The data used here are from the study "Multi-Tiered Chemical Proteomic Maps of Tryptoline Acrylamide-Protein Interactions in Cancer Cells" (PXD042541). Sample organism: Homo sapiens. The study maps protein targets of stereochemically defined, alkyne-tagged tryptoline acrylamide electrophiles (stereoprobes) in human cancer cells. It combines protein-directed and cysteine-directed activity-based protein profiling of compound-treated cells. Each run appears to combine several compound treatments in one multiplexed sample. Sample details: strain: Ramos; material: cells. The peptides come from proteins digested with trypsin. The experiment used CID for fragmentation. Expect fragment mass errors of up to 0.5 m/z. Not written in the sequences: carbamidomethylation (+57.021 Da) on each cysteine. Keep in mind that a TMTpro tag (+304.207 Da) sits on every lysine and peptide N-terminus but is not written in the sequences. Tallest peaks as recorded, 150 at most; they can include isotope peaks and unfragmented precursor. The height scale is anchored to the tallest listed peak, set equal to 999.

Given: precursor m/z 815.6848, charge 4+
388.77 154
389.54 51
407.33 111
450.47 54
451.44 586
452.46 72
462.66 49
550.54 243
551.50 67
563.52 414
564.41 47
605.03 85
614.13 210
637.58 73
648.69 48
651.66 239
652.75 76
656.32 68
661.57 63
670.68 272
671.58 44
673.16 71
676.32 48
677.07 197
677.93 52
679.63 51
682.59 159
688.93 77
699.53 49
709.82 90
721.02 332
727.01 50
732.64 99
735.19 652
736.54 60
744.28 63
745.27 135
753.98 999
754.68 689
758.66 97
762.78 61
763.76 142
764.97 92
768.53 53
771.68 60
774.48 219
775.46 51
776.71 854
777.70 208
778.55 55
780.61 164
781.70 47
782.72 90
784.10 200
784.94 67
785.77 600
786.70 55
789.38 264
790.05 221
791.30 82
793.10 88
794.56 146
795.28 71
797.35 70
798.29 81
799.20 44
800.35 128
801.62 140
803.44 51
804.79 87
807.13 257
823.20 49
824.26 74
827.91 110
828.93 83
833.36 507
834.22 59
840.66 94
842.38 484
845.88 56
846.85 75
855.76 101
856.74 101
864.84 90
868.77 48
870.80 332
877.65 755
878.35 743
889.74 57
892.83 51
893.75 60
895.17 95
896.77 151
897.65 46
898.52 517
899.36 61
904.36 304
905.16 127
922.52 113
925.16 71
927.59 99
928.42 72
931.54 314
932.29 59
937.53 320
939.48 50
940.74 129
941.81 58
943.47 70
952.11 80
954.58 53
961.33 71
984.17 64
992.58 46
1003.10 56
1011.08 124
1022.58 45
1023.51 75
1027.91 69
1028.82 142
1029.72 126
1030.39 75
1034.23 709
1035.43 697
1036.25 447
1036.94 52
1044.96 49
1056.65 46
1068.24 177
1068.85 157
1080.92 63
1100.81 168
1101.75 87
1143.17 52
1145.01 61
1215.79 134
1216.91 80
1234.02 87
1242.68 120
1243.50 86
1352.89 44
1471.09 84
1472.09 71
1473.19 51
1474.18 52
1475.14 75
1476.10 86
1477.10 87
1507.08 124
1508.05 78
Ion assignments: 451.44 [y1], 452.46 [y1 isotope], 550.54 [y2], 551.50 [y2 isotope], 563.52 [b5^2+], 614.13 [b6^2+], 651.66 [y3], 652.75 [y3 isotope], 670.68 [b7^2+], 721.02 [b15^3+], 735.19 [b8^2+], 753.98 [y10^2+], 780.61 [y4], 781.70 [y4 isotope], 785.77 [b9^2+], 789.38 [y11^2+], 842.38 [b10^2+], 870.80 [b18^3+], 877.65 [b11^2+], 896.77 [y13^2+], 904.36 [b19^3+], 922.52 [y5-18], 937.53 [b20^3+], 940.74 [y5], 941.81 [y5 isotope], 1068.24 [y16^2+], 1100.81 [y6], 1101.75 [y6 isotope], 1215.79 [y7], 1216.91 [y7 isotope]
Match: KVSSDTLETIAPGHDCCETVK
Confidence in the match: 99%
PTMs: only the fixed ones | Chemical formula: C120[13C]21H234N30[15N]6O46S2 | Monoisotopic mass: 3258.7046 Da | Mass error: +1.7 ppm | Share of listed intensity explained: 36% | Cleavages seen: 14 of 20 | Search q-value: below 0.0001 | Protein's organism: Homo sapiens | Precursor neutral mass: 3258.710 Da | Residues the ladder does not order: K1-D5, P12-H14